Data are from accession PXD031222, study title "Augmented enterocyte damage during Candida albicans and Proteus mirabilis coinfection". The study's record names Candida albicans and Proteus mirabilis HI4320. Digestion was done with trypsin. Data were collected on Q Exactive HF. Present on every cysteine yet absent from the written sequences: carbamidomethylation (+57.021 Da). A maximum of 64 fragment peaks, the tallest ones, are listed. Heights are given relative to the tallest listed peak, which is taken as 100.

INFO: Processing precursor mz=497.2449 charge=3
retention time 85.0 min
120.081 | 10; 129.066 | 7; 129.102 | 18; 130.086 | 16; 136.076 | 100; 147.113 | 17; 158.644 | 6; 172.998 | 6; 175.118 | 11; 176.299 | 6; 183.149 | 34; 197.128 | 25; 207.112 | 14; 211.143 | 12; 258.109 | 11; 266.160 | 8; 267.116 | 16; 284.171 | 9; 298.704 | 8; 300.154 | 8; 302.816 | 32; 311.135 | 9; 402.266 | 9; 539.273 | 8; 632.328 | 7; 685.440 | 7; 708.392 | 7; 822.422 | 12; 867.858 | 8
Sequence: EAGAELVGMDDLAAK
Posterior probability: 0.90
Modifications: none; Calculated monoisotopic mass: 1488.7130 Da; Precursor error: -0.1 ppm; Bonds covered: 4 of 14; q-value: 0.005; Protein: Large ribosomal subunit protein uL1 (rplA, B4EYV2); Precursor neutral mass: 1488.713 Da
Explained peaks: y1-H2O at 129.102 | y1 at 147.113 | y1-NH3 at 130.086 | b3 at 258.109 | b4-H2O at 311.135 | y4 at 402.266 | y6 at 632.328